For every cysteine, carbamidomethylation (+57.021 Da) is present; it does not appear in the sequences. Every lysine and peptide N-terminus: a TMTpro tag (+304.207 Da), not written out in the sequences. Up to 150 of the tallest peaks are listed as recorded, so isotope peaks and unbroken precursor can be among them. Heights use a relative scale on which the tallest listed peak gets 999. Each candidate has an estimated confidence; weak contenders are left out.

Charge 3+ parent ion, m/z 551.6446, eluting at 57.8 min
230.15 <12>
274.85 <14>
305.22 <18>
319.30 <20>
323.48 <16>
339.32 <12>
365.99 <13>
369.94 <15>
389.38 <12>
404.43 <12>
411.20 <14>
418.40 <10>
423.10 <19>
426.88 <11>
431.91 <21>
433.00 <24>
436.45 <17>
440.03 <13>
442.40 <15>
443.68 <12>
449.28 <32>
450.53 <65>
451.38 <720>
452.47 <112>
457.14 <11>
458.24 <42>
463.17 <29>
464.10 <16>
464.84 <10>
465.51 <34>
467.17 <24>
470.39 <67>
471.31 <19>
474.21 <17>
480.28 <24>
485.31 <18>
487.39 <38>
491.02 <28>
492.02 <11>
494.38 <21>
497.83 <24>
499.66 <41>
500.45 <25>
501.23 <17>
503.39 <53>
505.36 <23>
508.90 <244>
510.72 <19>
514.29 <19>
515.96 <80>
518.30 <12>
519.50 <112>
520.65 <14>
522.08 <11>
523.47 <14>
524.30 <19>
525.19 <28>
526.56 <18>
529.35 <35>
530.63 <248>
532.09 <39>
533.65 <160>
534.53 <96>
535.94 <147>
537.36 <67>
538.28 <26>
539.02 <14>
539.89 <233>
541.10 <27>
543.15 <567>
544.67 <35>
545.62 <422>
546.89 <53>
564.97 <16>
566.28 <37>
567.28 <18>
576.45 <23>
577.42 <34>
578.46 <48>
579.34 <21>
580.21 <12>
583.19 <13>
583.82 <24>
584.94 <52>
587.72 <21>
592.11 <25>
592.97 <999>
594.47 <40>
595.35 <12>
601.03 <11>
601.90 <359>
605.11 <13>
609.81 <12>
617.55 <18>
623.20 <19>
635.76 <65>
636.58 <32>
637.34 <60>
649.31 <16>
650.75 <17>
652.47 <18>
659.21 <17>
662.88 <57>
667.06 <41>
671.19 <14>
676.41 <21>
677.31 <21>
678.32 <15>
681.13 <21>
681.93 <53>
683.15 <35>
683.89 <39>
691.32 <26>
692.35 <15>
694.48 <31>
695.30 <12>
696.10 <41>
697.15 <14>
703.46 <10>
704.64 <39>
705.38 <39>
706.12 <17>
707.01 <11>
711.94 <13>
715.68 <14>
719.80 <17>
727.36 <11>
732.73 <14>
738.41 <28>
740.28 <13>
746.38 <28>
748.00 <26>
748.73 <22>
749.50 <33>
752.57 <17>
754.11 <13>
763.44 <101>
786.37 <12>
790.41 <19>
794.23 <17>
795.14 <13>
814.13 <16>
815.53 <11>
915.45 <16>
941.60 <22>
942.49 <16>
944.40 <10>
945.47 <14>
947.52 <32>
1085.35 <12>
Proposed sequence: CLSSYTSVK
Conf.: firm, 99%
Molecular formula: C60[13C]14H123N13[15N]4O22S
Monoisotopic mass: 1651.9100 Da
Matched intensity: 44%
Bonds covered: 4 of 8
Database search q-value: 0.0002
Protein: Constitutive coactivator of peroxisome proliferator-activated receptor gamma (FAM120B, Q96EK7)
Organism: Homo sapiens
Interpreted peaks:
y1 or y5^2+ 451.38
b6^2+ 508.90
b7-18^2+ 543.15
precursor-18^3+ 545.62
b2 578.46
b2 isotope 579.34
b8-18^2+ 592.97
b8^2+ 601.90
y4 738.41

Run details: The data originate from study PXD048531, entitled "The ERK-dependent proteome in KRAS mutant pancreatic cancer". The specimen is from Homo sapiens. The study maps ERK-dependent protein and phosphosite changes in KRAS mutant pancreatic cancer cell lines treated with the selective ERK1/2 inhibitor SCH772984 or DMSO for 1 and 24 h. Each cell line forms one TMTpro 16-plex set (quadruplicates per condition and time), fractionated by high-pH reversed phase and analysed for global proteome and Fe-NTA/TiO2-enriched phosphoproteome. Conditions of this sample: material: cultured cells; health: pancreatic ductal adenocarcinoma (KRAS mutant); extract: total peptides (global proteome); multiplexed conditions: SCH772984 1 uM vs vehicle (DMSO), 1 h and 24 h; fraction: 16. The digestion used trypsin. MS2 spectra: CID, acquired on Orbitrap Fusion Lumos. MS2 resolution: low (0.5 m/z tolerance).